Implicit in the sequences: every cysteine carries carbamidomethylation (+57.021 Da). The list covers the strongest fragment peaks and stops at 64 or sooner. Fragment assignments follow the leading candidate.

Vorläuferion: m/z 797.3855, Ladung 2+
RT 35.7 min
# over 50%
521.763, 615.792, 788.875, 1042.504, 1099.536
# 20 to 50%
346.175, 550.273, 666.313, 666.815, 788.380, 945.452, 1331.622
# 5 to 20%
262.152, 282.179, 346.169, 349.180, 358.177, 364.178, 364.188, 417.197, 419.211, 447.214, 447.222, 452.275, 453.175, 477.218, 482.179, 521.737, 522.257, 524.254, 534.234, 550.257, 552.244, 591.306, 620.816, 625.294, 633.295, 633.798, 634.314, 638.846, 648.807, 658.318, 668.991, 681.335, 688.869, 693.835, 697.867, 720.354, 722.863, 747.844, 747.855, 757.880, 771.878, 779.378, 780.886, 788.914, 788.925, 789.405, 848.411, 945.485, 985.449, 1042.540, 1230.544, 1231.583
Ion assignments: 262.152 y2+ +SR, 349.180 y3+ +S, 591.306 y5+ +EL, 720.354 y6+ +E, 848.411 y7+ +Q, 945.452 y8+ +P, 1042.504 y9+ +P, 521.763 y9++, 1099.536 y10+ +G, 550.273 y10++, 615.792 y11++ +M, 1331.622 y12+ +T, 666.313 y12++, 747.844 y13++ +Y, 364.188 b3+ +VYT, 552.244 b5+ +MG, 346.175 b3-H2O+, 477.218 b4-H2O+, 534.234 b5-H2O+, 985.449 b9-H2O+, 524.254 a5+, 788.380 parent-H2O++, 788.875 parent-NH3++, 417.197 internal ELSS
Peptide call: VYTMGPPQEELSSR [moderate]
Measured neutral mass: 1592.756 Da

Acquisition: Species sampled: Candidatus Lokiarchaeum ossiferum. Sample details: material: formaldehyde-crosslinked cell lysate; treatment: anti-Lokiactin antibody pull-down; extract: immunoprecipitation, on-bead digest. The protease here was trypsin. Spectra from timsTOF HT.